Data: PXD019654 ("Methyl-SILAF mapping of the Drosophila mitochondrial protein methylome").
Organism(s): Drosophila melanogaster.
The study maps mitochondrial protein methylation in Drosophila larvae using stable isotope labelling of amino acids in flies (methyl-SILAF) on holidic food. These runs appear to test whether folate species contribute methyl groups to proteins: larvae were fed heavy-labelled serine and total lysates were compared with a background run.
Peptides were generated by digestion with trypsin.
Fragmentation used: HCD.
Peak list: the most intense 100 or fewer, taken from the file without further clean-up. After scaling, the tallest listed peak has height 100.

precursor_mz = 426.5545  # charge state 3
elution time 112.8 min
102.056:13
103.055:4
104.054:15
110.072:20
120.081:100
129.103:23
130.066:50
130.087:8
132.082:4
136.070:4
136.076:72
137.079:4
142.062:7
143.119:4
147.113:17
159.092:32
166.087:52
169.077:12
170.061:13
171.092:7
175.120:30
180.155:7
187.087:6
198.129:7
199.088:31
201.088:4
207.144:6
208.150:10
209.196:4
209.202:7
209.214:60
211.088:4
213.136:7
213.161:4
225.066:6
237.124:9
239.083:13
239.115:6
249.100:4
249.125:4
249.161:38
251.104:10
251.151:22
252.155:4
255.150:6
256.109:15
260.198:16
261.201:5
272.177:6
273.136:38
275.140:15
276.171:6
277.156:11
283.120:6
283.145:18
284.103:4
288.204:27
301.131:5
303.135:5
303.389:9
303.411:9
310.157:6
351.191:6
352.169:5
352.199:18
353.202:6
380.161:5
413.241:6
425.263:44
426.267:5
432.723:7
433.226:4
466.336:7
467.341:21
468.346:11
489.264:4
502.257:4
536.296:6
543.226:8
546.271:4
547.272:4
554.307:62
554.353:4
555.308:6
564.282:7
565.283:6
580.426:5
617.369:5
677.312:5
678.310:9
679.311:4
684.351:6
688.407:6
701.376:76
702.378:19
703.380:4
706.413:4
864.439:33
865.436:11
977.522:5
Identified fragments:
175.120	y1 +R
288.204	y2 +L
213.136	y3^2+ +H
554.307	y4 +E
701.376	y5 +F
351.191	y5^2+
864.439	y6 +Y
432.723	y6^2+
977.522	y7 +L
489.264	y7^2+
301.131	b2 +NW
536.296	y4-18
684.351	y5-17
283.120	b2-18
284.103	b2-17
273.136	a2
249.161	int. LY-28
251.151	int. HL
277.156	int. LY
102.056	imm. E
110.072	imm. H
120.081	imm. F
136.076	imm. Y
159.092	imm. W
137.079	imm. Y isotope
252.155	int. HL isotope
433.226	y6^2+ isotope
555.308	y4 isotope
702.378	y5 isotope
703.380	y5 2nd isotope
865.436	y6 isotope
Call: NWLYFEHLR
Certainty: very high
Error: +5.0 ppm
Intensity explained: 48%
Bonds covered: 7 of 8
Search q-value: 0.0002
From protein: Glucosidase II subunit alpha (GCS2alpha, Q7KMM4)
Position in protein: 160-168
Protein's organism: Drosophila melanogaster
Order taken from the database: N1-W2